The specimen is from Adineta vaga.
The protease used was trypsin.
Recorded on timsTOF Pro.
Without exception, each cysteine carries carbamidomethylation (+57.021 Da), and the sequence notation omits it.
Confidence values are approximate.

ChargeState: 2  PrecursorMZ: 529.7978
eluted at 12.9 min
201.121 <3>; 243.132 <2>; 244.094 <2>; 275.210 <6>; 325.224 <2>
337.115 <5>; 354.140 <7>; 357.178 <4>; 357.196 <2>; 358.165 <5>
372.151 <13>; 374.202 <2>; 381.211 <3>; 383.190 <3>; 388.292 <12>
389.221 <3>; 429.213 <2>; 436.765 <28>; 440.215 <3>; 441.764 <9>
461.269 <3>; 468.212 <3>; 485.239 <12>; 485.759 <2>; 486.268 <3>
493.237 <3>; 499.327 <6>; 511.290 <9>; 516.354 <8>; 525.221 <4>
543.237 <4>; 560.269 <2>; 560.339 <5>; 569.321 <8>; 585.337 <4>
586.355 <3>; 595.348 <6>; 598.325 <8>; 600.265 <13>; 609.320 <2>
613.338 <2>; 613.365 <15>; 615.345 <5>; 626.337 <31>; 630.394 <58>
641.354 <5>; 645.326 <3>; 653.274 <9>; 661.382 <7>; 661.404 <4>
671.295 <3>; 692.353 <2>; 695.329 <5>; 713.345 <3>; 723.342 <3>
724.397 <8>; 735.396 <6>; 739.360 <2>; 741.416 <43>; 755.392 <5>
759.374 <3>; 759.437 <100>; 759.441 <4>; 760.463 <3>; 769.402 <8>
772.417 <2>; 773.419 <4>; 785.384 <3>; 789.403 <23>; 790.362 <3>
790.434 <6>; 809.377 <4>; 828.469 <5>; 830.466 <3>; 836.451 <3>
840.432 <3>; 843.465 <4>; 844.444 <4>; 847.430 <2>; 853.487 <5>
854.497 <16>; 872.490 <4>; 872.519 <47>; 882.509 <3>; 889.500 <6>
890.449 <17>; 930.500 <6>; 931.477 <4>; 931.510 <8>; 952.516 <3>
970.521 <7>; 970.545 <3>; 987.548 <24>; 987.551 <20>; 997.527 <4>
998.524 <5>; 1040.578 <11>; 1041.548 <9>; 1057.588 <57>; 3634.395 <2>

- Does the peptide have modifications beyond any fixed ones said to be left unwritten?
  No, none to report.

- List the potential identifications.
  ADLENQLKK
Confidence: 99%

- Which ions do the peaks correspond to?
  275.21 → y2
388.29 → y3
516.35 → y4
630.39 → y5
759.44 → y6
872.52 → y7
436.77 → y7^2+
987.55 → y8
543.24 → b5
671.30 → b6
499.33 → y4-NH3
613.37 → y5-NH3
741.42 → y6-H2O
970.52 → y8-NH3
485.76 → y8-NH3^2+
243.13 → internal-LE
244.09 → internal-EN
354.14 → internal-ENQ-H2O
357.18 → internal-LEN
372.15 → internal-ENQ
485.24 → internal-LENQ

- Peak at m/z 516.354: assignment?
  Ion: y4. m/z: 516.354. Corresponds to the last 4 residues (QLKK), charge 1+.

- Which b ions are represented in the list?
  b5 and b6.

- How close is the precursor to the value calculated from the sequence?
  The error is +4.0 ppm relative to the theoretical m/z of 529.7957.

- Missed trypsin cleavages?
  Yes; the enzyme missed 1, after K8.